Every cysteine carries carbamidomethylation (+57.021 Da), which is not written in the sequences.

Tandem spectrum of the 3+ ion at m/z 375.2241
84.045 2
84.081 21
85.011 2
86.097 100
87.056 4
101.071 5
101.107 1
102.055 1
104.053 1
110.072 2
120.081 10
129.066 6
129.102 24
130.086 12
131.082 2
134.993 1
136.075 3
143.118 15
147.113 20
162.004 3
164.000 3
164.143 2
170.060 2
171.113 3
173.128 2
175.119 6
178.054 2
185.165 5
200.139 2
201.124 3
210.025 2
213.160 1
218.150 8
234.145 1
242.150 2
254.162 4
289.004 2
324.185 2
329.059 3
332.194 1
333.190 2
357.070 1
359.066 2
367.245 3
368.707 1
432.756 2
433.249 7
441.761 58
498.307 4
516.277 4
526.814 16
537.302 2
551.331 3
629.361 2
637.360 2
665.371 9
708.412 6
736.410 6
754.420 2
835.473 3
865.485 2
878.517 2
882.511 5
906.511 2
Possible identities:
1. AGIPRLPSNAK (prob. 99%)
Mods: none; Calculated mass: 1122.6509 Da; Residues the ladder does not order: P4-R5, P7-S8
Matched peaks: [(86.097, "imm(L/I)"), (441.761, "y8++"), (129.102, "y1-H2O"), (84.081, "imm(K-NH3)"), (147.113, "y1"), (526.814, "y10++"), (143.118, "int(GI-CO)"), (130.086, "y1-NH3"), (665.371, "int(PRLPSN)"), (218.150, "y2"), (433.249, "y8-NH3++"), (129.066, "b2"), (101.071, "a2"), (882.511, "y8"), (254.162, "int(PR)"), (498.307, "y9++"), (516.277, "y5"), (87.056, "imm(N)"), (367.245, "int(IPR)"), (551.331, "int(PRLPS)"), (201.124, "y2-NH3"), (171.113, "int(GI)"), (878.517, "a9"), (432.756, "y8-H2O++"), (906.511, "b9"), (865.485, "y8-NH3"), (629.361, "y6"), (200.139, "y2-H2O"), (242.150, "b3"), (101.107, "imm(K)"), (332.194, "y3")]

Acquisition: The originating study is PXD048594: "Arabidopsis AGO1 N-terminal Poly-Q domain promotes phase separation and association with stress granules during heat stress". The sample comes from Arabidopsis thaliana. GFP-trap magnetic IP from ground seedlings, on-bead trypsin digestion, nanoLC-MS/MS on Q Exactive Plus with EASY-nanoLC 1000; Mascot and Proline spectral counts. Conditions of this sample: material: seedlings, GFP immunoprecipitate. The peptides result from digestion with trypsin. Which instrument? Q Exactive Plus.